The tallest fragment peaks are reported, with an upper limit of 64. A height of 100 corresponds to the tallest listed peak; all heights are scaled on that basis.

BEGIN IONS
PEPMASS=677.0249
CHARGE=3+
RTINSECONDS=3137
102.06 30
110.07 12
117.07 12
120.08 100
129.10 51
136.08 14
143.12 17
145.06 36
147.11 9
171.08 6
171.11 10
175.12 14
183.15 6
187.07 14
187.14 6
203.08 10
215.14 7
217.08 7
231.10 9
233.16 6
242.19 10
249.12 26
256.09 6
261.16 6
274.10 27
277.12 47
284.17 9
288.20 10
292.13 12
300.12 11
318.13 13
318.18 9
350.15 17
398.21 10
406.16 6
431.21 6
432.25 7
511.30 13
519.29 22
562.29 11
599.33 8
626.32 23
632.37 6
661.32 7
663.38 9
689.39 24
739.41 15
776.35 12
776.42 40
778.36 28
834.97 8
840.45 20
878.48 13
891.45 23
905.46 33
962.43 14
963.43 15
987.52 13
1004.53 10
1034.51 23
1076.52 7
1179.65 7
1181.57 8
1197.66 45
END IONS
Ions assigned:
m/z 102.06: immonium E
m/z 110.07: immonium H
m/z 117.07: a2
m/z 120.08: immonium F
m/z 129.10: y1-H2O
m/z 145.06: b2
m/z 147.11: y1
m/z 256.09: b3-H2O
m/z 274.10: b3
m/z 284.17: y2
m/z 300.12: int(EST-H2O)
m/z 318.13: int(EST)
m/z 398.21: y3
m/z 431.21: int(STEI)
m/z 511.30: y4
m/z 599.33: y10^2+
m/z 626.32: y5
m/z 663.38: y11^2+
m/z 739.41: y6
m/z 834.97: y14^2+
m/z 840.45: y7
m/z 878.48: y15^2+
m/z 987.52: y8
m/z 1179.65: y10-H2O
m/z 1197.66: y10
Putative peptide: SGESTEIKPLFTLDINHK, firm
Chemical formula: C90H145N23O30
Calculated mass: 2028.0528 Da
Share of listed intensity explained: 47%
Bond coverage: 13 of 17
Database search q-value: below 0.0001
Source protein: Translocon-associated protein subunit delta (LOC116301435, A0A6P8II29)
Precursor neutral mass: 2028.053 Da
Order not fixed by the main ion series: S1-G2, T5-I7, P9-L10

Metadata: The biological source of the sample is Actinia fragacea. The sample: material: nematocysts; extract: SDT buffer protein extract, trypsin digest. Cleavage enzyme: trypsin. Spectrometer: Q Exactive HF.